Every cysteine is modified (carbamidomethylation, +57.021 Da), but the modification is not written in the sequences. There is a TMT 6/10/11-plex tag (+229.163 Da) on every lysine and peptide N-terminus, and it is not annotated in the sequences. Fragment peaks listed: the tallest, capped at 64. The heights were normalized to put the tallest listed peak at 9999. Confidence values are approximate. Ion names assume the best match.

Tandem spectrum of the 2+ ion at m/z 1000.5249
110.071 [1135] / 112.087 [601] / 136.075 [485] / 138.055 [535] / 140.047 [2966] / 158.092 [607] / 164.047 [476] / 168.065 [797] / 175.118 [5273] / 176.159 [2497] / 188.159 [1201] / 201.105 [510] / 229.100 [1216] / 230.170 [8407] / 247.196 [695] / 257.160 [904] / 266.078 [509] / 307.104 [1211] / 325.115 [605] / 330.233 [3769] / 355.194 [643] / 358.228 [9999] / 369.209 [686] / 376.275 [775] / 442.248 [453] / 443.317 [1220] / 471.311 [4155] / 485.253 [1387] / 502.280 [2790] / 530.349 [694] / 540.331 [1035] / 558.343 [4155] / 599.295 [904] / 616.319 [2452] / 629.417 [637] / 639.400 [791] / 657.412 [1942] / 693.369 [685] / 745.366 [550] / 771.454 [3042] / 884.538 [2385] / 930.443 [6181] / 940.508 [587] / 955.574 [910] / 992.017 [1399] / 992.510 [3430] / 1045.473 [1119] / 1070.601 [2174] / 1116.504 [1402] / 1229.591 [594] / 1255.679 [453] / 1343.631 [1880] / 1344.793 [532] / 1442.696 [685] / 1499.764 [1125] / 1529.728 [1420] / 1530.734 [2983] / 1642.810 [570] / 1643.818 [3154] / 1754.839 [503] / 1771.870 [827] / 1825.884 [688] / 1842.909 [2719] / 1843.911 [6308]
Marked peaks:
175.118 y1 +R
502.280 y4 +PMV
616.319 y5 +N
745.366 y6 +E
930.443 y8 +AN
1045.473 y9 +D
1116.504 y10 +A
1229.591 y11 +L
1343.631 y12 +N
1442.696 y13 +V
1529.728 y14 +S
1642.810 y15 +L
358.228 b1 +Q
471.311 b2 +L
558.343 b3 +S
657.412 b4 +V
771.454 b5 +N
884.538 b6 +L
955.574 b7 +A
1070.601 b8 +D
1255.679 b10 +AN
158.092 y1-NH3
257.160 y2-NH3
485.253 y4-NH3
599.295 y5-NH3
540.331 b3-H2O
639.400 b4-H2O
330.233 a1
443.317 a2
530.349 a3
629.417 a4
992.017 prec-NH3++
201.105 int PM-CO
229.100 int PM
112.087 immonium R-NH3
230.170 whole tag
Top hit: QLSVNLADANENPMVR (confidence 99%)
Formula: C81[13C]4H143N24[15N]O28S
Theoretical neutral mass: 1999.0360 Da
Precursor error: -0.4 ppm
Intensity explained: 67%
Order not shown by the fragments: A9-N10, P13-V15

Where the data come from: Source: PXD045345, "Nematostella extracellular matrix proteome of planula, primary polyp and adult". Organism of origin: Nematostella vectensis. Experimental condition: material: decellularized mesoglea (extracellular matrix). Digestion protease: trypsin. Run on Q Exactive.